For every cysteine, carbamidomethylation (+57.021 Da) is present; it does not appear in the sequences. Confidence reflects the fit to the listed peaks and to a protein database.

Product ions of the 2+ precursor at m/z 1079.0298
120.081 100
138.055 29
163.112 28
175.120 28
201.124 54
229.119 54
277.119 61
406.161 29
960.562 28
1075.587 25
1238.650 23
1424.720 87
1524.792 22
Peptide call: DLFEEVGEYDFQNALIVR (confidence 0.90)
Modified residues: none | Calculated monoisotopic mass: 2156.0426 Da | Mass error: +1.1 ppm | Matched intensity: 86% | Cleavages seen: 6 of 17 | Protein: Albumin (ALB, P35747) | Observed mass: 2156.045 Da | Residues the ladder does not order: D1-L2, F3-V6, G7-E8, F11-V17
Fragment matches: imm. F 120.081, y12 1424.720, int FE 277.119, b2 229.119, a2 201.124, int FEE 406.161, y8 960.562, y1 175.120, y9 1075.587, y10 1238.650

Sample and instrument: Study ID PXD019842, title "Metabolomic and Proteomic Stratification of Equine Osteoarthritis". Sample organism: Equus caballus. Sample conditions: material: synovial fluid; extract: native (no depletion). The digesting enzyme was trypsin. Spectra from Q Exactive.